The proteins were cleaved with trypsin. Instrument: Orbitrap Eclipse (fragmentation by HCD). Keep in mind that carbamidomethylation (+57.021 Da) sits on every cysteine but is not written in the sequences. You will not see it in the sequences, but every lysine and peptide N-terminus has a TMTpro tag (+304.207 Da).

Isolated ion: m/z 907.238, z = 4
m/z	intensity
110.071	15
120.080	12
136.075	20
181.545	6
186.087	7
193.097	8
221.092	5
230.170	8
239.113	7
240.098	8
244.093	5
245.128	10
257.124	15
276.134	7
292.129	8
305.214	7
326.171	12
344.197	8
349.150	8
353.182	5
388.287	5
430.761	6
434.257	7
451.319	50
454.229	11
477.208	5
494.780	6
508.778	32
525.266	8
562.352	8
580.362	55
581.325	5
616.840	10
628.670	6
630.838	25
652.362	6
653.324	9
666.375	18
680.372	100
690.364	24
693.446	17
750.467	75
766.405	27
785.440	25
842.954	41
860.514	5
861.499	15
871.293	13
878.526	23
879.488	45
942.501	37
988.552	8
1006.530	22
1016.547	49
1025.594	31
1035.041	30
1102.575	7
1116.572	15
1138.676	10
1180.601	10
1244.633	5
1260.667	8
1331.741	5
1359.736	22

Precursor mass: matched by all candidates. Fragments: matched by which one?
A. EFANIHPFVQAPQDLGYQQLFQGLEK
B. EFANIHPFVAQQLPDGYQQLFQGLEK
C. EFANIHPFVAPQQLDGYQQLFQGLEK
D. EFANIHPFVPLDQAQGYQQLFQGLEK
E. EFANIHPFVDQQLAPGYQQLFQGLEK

D: EFANIHPFVPLDQAQGYQQLFQGLEK.

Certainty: 99%
Identified fragments: {"110.071": "H immonium", "120.080": "F immonium", "136.075": "Y immonium", "186.087": "int(AN)", "193.097": "int(GY-CO)", "221.092": "int(GY)", "244.093": "int(DQ)", "245.128": "int(PF)", "257.124": "int(QQ)", "276.134": "int(FQ)", "292.129": "int(YQ)", "305.214": "intact tag", "326.171": "int(PLD)", "344.197": "int(PFV)", "349.150": "int(QGY)", "430.761": "y5-H2O++", "434.257": "b1", "451.319": "y1", "454.229": "int(PLDQ)", "477.208": "int(QGYQ)", "508.778": "b6++", "525.266": "int(PLDQA)", "562.352": "y2-H2O", "580.362": "y2", "581.325": "b2", "630.838": "b8++", "652.362": "b3", "653.324": "int(PLDQAQ)", "680.372": "b9++", "693.446": "y3", "750.467": "y4", "766.405": "b4", "785.440": "b11++", "842.954": "b12++", "860.514": "y5-H2O", "861.499": "y5-NH3", "878.526": "y5", "879.488": "b5", "942.501": "b14++", "988.552": "a6", "1006.530": "b15++", "1016.547": "b6", "1025.594": "y6", "1035.041": "b16++", "1116.572": "b17++", "1138.676": "y7", "1180.601": "b18++", "1244.633": "b19++", "1260.667": "b8", "1331.741": "a9", "1359.736": "b9"}